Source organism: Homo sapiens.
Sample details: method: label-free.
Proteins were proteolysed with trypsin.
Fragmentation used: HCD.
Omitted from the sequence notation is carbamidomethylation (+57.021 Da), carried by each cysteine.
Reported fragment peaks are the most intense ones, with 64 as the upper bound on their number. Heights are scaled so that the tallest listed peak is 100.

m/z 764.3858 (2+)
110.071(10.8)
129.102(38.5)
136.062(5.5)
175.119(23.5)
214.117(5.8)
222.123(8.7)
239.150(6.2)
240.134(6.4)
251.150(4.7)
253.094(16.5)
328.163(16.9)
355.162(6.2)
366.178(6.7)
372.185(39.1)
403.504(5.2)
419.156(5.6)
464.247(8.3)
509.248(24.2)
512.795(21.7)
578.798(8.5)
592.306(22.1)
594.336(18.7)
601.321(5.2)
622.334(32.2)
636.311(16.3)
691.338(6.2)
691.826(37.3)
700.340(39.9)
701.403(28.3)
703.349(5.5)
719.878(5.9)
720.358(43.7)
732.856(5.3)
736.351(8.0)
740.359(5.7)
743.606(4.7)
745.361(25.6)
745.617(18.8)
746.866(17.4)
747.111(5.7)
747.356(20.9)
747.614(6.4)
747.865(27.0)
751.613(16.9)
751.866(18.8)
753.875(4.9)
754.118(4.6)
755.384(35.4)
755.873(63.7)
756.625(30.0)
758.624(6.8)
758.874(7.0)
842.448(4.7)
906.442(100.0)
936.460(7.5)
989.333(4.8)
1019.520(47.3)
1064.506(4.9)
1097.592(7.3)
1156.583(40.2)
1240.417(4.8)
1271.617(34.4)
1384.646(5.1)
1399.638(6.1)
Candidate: KQDHLWQQSTTR
Assignment confidence: 0.99
Close rivals: none found
PTMs: none
Formula: C65H102N22O21
Theoretical neutral mass: 1526.7590 Da
Explained intensity: 62%
Cleavages seen: 9 of 11
Source protein: Midasin (MDN1, Q9NU22)
Position in protein: 4375-4386
Protein's organism: Homo sapiens
Observed mass: 1526.757 Da
Order not fixed by the main ion series: S9-T11
Annotated peaks: 175.119 (y1), 464.247 (y4), 592.306 (y5), 720.358 (y6), 906.442 (y7), 1019.520 (y8), 1156.583 (y9), 578.798 (y9++), 1271.617 (y10), 636.311 (y10++), 700.340 (y11++), 372.185 (b3), 509.248 (b4), 622.334 (b5), 936.460 (b7), 691.338 (y11-H2O++), 691.826 (y11-NH3++), 239.150 (b2-H2O), 240.134 (b2-NH3), 355.162 (b3-NH3), 594.336 (a5), 755.384 (p-H2O++), 755.873 (p-NH3++), 251.150 (internal-HL), 253.094 (internal-DH), 366.178 (internal-DHL), 110.071 (imm. H)